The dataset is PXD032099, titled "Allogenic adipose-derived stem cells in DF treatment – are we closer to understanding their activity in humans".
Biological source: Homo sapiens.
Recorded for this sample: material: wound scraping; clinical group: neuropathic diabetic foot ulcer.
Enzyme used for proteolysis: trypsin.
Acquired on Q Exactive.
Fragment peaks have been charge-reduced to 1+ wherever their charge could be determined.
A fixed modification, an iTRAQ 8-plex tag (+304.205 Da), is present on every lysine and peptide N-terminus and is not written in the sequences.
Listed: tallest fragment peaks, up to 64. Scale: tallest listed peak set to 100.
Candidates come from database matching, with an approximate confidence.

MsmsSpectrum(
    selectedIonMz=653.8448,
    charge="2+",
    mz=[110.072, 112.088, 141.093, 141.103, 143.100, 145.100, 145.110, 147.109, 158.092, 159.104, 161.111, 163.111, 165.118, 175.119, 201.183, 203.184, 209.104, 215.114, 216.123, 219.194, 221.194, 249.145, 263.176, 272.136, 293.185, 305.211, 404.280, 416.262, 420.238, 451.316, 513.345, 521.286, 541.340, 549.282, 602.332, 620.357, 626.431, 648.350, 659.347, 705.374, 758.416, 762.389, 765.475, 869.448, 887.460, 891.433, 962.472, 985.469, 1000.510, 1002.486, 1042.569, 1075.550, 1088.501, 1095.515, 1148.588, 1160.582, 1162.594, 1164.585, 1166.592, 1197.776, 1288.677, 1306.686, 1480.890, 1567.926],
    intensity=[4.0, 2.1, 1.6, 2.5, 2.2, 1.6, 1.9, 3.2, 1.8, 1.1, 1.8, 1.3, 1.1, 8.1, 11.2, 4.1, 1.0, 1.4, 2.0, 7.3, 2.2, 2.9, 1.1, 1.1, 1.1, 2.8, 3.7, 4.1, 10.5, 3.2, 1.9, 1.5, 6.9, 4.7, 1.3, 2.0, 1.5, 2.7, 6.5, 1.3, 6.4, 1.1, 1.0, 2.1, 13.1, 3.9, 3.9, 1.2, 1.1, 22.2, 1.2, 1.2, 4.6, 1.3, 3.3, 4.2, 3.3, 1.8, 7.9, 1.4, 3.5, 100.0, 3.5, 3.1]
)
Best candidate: DEVGGEALGR
Probability: 0.99
Alternatives: nothing close
PTMs: only the fixed ones; Elemental formula: C47[13C]7H91N16[15N]O20; Monoisotopic mass: 1305.6831 Da; Mass error: -6.2 ppm
Marked peaks: immonium R-NH3 112.09, y(1)-NH3+ 158.09, y(1)+ 175.12, y(2)-NH3+ 215.11, cleaved tag 305.21, y(4)+ 416.26, b(1)+ 420.24, a(2)+ 521.29, b(2)+ 549.28, y(6)+ 602.33, a(3)+ 620.36, b(3)+ 648.35, y(7)+ 659.35, b(4)+ 705.37, y(8)+ 758.42, b(5)+ 762.39, y(9)-H2O+ 869.45, y(9)+ 887.46, b(6)+ 891.43, b(7)+ 962.47, b(8)+ 1075.55, p+ 1306.69